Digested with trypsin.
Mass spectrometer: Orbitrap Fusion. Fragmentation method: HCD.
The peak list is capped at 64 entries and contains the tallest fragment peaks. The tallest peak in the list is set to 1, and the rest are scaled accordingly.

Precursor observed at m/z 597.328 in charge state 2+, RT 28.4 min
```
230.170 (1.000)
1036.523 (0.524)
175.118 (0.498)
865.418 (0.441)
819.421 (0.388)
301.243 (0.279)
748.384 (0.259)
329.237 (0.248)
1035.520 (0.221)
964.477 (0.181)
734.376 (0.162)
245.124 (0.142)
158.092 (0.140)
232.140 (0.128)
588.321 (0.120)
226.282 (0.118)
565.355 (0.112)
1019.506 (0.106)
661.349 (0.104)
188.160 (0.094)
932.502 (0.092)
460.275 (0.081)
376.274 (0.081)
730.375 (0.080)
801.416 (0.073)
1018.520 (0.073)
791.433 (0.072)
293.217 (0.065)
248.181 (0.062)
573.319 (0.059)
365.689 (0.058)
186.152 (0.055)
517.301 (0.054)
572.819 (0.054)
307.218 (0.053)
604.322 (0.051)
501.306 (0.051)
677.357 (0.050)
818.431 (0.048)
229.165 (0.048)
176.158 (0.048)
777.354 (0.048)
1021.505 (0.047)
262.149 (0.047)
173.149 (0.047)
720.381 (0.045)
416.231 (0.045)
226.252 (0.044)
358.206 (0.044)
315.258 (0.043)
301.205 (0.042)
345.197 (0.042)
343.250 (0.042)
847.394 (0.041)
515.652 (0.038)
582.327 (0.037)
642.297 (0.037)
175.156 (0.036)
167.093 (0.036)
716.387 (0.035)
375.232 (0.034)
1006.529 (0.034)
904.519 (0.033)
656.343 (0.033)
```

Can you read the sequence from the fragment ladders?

The neutral mass calculated from the precursor m/z 597.328 and charge 2+ is 1192.641 Da.

Start at 19.018 (water plus a proton) and follow the y series from the C-terminus:
y1 175.118: +156.100 = R
y2 262.149: +87.031 = S
y3 375.232: +113.083 = L/I
y ion 677.357: +302.125 = a stretch that the mass alone does not identify
y ion 734.376: +57.019 = G
y ion 865.418: +131.042 = M
Subtracting the last y ion from MH+: 328.23 = V with the terminal +229.16

b ladder, read from the N-terminal end, beginning with a proton (1.007):
b1 329.237: +328.230 = V with the terminal +229.16
b2 460.275: +131.038 = M
b3 517.301: +57.026 = G
b4 604.322: +87.021 = S
b5 661.349: +57.027 = G
b6 748.384: +87.035 = S
b7 819.421: +71.037 = A
b8 932.502: +113.081 = L/I
Last b ion to MH+ minus water: 243.14 = a gap that fits R + S (order open)

Peptide match (tmt)-VMGSGSALSR; calc. mass 1192.644 Da. Caveat: nothing in these steps tells L from I.

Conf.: almost certain
Annotation: 158.092 is y1-NH3, 175.118 is y1, 230.170 is intact tag, 245.124 is y2-NH3, 262.149 is y2, 301.243 is a1, 329.237 is b1, 358.206 is y3-NH3, 375.232 is y3, 460.275 is b2, 517.301 is b3, 588.321 is precursor-H2O++, 604.322 is b4, 661.349 is b5, 677.357 is y7, 730.375 is b6-H2O, 734.376 is y8, 748.384 is b6, 801.416 is b7-H2O, 819.421 is b7, 847.394 is y9-H2O, 865.418 is y9, 932.502 is b8